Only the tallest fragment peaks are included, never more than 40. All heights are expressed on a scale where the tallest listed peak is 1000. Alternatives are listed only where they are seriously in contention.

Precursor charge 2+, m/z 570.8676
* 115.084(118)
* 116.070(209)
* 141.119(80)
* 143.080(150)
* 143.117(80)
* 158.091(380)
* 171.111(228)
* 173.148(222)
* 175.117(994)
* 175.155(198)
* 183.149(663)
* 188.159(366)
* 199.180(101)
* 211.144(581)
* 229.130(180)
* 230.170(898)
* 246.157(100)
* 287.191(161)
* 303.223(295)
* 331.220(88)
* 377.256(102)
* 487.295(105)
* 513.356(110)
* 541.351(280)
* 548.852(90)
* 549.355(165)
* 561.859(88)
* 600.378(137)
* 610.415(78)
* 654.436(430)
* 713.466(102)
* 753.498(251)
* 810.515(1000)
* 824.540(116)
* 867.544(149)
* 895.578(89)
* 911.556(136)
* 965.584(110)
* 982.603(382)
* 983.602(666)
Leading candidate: [TMT6plex]-TPLIVAAAR (confidence 99%)
Mods: a TMT 6/10/11-plex tag on the N-terminus | Formula: C49[13C]4H94N13[15N]O13 | Calculated monoisotopic mass: 1139.7229 Da | Share of listed intensity explained: 70% | Cleavages seen: 8 of 8
Fragment matches:
* 115.084(118) <AA-28 internal>
* 116.070(209) <n/a>
* 141.119(80) <n/a>
* 143.080(150) <AA internal>
* 143.117(80) <VA-28 internal>
* 158.091(380) <y1-17>
* 171.111(228) <VA internal>
* 173.148(222) <n/a>
* 175.117(994) <y1>
* 175.155(198) <n/a>
* 183.149(663) <PL-28 internal>
* 188.159(366) <n/a>
* 199.180(101) <n/a>
* 211.144(581) <PL internal>
* 229.130(180) <y2-17>
* 230.170(898) <whole tag>
* 246.157(100) <y2>
* 287.191(161) <n/a>
* 303.223(295) <a1>
* 331.220(88) <b1>
* 377.256(102) <n/a>
* 487.295(105) <y5>
* 513.356(110) <a3>
* 541.351(280) <b3>
* 548.852(90) <n/a>
* 549.355(165) <n/a>
* 561.859(88) <prec-18^2>
* 600.378(137) <y6>
* 610.415(78) <n/a>
* 654.436(430) <b4>
* 713.466(102) <y7>
* 753.498(251) <b5>
* 810.515(1000) <y8>
* 824.540(116) <b6>
* 867.544(149) <n/a>
* 895.578(89) <b7>
* 911.556(136) <n/a>
* 965.584(110) <n/a>
* 982.603(382) <n/a>
* 983.602(666) <n/a>

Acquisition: Experimental condition: organism: Haematococcus pluvialis; material: extracellular vesicles from culture medium; treatment: high light (350 µmol/m2/s) and sodium acetate (45 mM) stress; extract: exosome protein extraction kit, tryptic peptides; method: TMT labelling, HPLC fractionation, LC-MS/MS. Digestion was done with trypsin.